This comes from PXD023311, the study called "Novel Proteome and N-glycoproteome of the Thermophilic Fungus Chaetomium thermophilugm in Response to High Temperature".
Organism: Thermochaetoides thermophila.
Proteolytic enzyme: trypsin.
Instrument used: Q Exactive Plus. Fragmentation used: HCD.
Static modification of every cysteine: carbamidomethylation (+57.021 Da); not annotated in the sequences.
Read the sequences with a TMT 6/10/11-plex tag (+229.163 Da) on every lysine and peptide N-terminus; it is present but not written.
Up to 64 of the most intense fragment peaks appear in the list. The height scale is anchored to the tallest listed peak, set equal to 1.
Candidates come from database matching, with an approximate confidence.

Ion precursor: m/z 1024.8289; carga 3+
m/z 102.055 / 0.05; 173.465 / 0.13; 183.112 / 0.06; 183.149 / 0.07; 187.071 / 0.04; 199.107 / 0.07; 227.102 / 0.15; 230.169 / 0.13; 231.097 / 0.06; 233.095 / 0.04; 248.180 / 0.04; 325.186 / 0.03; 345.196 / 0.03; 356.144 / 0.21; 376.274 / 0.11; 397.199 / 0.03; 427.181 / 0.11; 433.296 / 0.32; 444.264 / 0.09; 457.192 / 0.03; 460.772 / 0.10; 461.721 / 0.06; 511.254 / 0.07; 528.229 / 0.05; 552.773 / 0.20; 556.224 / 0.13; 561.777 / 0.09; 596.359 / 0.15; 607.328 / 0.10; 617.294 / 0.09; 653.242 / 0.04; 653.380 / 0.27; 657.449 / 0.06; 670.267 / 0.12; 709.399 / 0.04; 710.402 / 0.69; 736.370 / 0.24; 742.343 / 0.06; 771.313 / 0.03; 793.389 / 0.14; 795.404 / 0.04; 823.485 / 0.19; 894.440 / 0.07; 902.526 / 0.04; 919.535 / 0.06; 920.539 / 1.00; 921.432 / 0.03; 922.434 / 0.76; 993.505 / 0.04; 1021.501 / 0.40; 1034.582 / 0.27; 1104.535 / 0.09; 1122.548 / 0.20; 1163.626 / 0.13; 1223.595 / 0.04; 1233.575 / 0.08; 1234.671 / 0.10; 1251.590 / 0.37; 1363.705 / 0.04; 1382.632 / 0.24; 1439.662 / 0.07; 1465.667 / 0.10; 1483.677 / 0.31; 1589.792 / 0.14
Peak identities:
y1 +K: 376.274
y2 +G: 433.296
y3 +Y: 596.359
y4 +G: 653.380
y5 +G: 710.402
y6 +L: 823.485
y7 +P: 920.539
y7++: 460.772
y8 +N: 1034.582
y9 +E: 1163.626
y11 +EA: 1363.705
y13 +PE: 1589.792
y13++: 795.404
y21++: 1233.575
b1 +D: 345.196
b2 +V: 444.264
b3 +Y: 607.328
b4 +E: 736.370
b5 +G: 793.389
b6 +E: 922.434
b7 +V: 1021.501
b8 +T: 1122.548
b9 +E: 1251.590
b10 +M: 1382.632
b11 +T: 1483.677
b8-H2O: 1104.535
b11-H2O: 1465.667
a6: 894.440
a7: 993.505
a9: 1223.595
EG internal: 187.071
TP internal: 199.107
PE internal: 227.102
TE internal: 231.097
MT internal: 233.095
NPL internal: 325.186
PEE internal: 356.144
PEEA internal: 427.181
TPEE internal: 457.192
PEEAE internal: 556.224
PEEAEN internal: 670.267
E immonium: 102.055
intact tag: 230.169
Proposed peptides: {"DVYEGEVTEMTPEEAENPLGGYGK": "99%"}
Calculated monoisotopic mass: 3071.4687 Da; Precursor mass error: -1.2 ppm; Explained intensity: 85%; Backbone bonds with an ion: 21 of 23; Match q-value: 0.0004; From protein: RuvB-like helicase (CTHT_0006820, G0RYI5); Species: Chaetomium thermophilum; Residues whose order the peaks leave open: P12-E13, E14-A15